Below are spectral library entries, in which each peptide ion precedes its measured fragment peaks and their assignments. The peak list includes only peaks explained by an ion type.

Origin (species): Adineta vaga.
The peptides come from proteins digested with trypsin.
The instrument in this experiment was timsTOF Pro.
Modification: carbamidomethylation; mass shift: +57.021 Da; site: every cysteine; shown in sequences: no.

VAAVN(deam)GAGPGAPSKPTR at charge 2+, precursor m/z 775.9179
313.187 147 internal PSK
341.219 253 b4
356.194 80 y3-NH3
357.178 124 internal AAVN(deam)
373.220 254 y3
511.281 100 y11-NH3(2+)
548.304 294 y12(2+)
584.308 225 b7
588.349 203 y5
597.292 88 y13-NH3(2+)
605.817 646 y13(2+)
646.341 71 y14-H2O(2+)
655.346 665 y14(2+)
685.403 999 y6
690.863 220 y15(2+)
726.390 102 y16(2+)
766.913 290 prec-H2O(2+)
848.419 96 b11-H2O
910.510 191 y9
950.499 98 y10-NH3
967.532 436 y10
1038.577 153 y11
1095.592 318 y12
1210.620 524 y13
Conf.: confident

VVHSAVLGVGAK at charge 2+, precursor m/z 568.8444
225.099 50 internal HS
270.183 34 internal VLG
275.172 126 y3
296.137 36 internal HSA
318.197 46 b3-H2O
336.203 213 b3
371.230 26 internal SAVL
374.241 85 y4
395.205 173 internal VHSA
395.244 35 a4
405.227 25 b4-H2O
423.237 69 b4
431.263 223 y5
460.770 243 y10-H2O(2+)
469.776 687 y10(2+)
476.258 70 b5-H2O
494.275 72 b5
510.302 98 y11-H2O(2+)
519.308 85 y11(2+)
544.345 250 y6
559.840 46 prec-H2O(2+)
593.343 160 b6
643.415 205 y7
706.419 82 b7
714.452 470 y8
763.447 164 b8
783.467 77 y9-H2O
801.482 999 y9
919.536 42 b10
938.543 352 y10
Conf.: confident